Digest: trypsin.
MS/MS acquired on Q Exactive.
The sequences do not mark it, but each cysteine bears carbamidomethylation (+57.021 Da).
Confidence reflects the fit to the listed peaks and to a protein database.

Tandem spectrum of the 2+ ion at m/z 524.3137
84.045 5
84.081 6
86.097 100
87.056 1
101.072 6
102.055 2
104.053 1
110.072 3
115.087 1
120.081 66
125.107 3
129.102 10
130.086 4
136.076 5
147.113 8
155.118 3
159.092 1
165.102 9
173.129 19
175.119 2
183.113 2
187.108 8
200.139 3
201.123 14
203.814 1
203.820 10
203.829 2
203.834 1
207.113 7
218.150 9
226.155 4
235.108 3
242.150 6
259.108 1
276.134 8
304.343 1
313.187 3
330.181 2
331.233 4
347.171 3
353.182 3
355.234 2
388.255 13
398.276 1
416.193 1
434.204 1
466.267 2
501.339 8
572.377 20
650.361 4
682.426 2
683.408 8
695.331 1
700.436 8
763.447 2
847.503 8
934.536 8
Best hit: LSFQALGLAK
ID confidence: secure, 99%
Molecular formula: C49H82N12O13
Calculated mass: 1046.6124 Da
Backbone bonds with an ion: 9 of 9
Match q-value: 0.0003
Neutral mass: 1046.613 Da
Order not shown by the fragments: none
What each peak is: Imm-L/I = 86.097, Imm-F = 120.081, y6 = 572.377, a2 = 173.129, b2 = 201.123, y4 = 388.255, y1-H2O = 129.102, y2 = 218.150, y7 = 700.436, y9 = 934.536, y1 = 147.113, FQ internal = 276.134, y8 = 847.503, y7-NH3 = 683.408, y5 = 501.339, SF-CO internal = 207.113, ALG internal = 242.150, Imm-K-NH3 = 84.081, Imm-Q = 101.072, Imm-Q-NH3 = 84.045, y1-NH3 = 130.086, y3 = 331.233, QAL internal = 313.187, y2-H2O = 200.139, FQA internal = 347.171, SF internal = 235.108, b3-H2O = 330.181, ALGL internal = 355.234, b2-H2O = 183.113, SFQA internal = 434.204